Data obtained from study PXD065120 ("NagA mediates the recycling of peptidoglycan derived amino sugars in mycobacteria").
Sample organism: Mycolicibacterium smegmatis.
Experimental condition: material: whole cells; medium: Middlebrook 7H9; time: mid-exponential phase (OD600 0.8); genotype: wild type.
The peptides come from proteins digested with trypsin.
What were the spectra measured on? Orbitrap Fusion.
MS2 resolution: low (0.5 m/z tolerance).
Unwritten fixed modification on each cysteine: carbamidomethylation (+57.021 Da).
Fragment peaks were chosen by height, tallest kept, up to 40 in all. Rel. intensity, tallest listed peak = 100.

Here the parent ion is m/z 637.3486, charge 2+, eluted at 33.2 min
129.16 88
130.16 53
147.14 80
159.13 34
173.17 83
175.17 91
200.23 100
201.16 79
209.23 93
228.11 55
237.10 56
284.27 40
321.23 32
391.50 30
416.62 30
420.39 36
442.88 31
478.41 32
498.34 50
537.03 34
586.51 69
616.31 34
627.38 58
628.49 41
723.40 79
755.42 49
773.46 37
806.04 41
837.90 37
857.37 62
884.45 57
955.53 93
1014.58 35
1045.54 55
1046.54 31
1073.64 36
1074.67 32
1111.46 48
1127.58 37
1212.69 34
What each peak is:
- 147.14: y1 +K
- 1073.64: y9
- 773.46: b6
- 1014.58: b9 +PSG
- 1127.58: b10 +I
- 129.16: y1-H2O
- 284.27: b3-H2O
- 173.17: a2
- 159.13: immonium W
Hits:
  TVTERWPSGIK (very high, 99%)
Modified residues: none
Molecular formula: C57H92N16O17
Calculated monoisotopic mass: 1272.6826 Da
Mass error: +0.0 ppm
Bond coverage: 4 of 10
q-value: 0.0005
Measured neutral mass: 1272.683 Da